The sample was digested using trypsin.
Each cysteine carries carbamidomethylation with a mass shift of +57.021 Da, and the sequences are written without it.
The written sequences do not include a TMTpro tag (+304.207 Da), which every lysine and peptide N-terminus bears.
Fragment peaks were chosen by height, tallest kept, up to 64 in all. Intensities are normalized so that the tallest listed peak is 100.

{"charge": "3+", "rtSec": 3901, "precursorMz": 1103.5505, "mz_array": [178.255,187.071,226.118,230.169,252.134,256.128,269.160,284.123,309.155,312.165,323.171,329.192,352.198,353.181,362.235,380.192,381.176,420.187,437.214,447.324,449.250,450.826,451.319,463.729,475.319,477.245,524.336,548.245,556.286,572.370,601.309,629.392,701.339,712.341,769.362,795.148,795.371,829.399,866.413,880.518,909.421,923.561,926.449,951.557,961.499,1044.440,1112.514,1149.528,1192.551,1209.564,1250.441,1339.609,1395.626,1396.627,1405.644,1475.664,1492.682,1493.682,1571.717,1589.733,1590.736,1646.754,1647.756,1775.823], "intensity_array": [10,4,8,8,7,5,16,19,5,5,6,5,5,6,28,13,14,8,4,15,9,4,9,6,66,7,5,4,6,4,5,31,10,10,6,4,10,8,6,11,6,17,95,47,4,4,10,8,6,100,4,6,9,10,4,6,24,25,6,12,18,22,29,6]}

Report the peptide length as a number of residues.
Residue count: 33.

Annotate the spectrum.
329.19 [y3]; 701.34 [y7]; 829.40 [y9]; 926.45 [y10]; 463.73 [y10++]; 1112.51 [y12]; 1209.56 [y13]; 1395.63 [y15]; 1492.68 [y16]; 1589.73 [y17]; 795.37 [y17++]; 1646.75 [y18]; 362.24 [b1]; 475.32 [b2]; 572.37 [b3]; 629.39 [b4]; 880.52 [b7]; 951.56 [b8]; 312.17 [y3-NH3]; 909.42 [y10-NH3]; 548.25 [y12-NH3++]; 1475.66 [y16-NH3]; 1571.72 [y17-H2O]; 447.32 [a2]; 923.56 [a8]; 187.07 [GE internal]; 226.12 [PQ internal]; 252.13 [PGP internal]; 284.12 [PGE internal]; 309.16 [GPPG internal]; 323.17 [PPGA internal]; 380.19 [PGPQ internal]; 381.18 [PPGE internal]; 437.21 [PGPQG internal]; 477.25 [PGPPGA internal]; 1396.63 [y15 isotope]; 1493.68 [y16 isotope]; 1590.74 [y17 isotope]; 1647.76 [y18 isotope]

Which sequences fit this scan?
GLPGPPGAPGPQGFQGPPGEPGEPGASGPMGPR [very strong, 99%]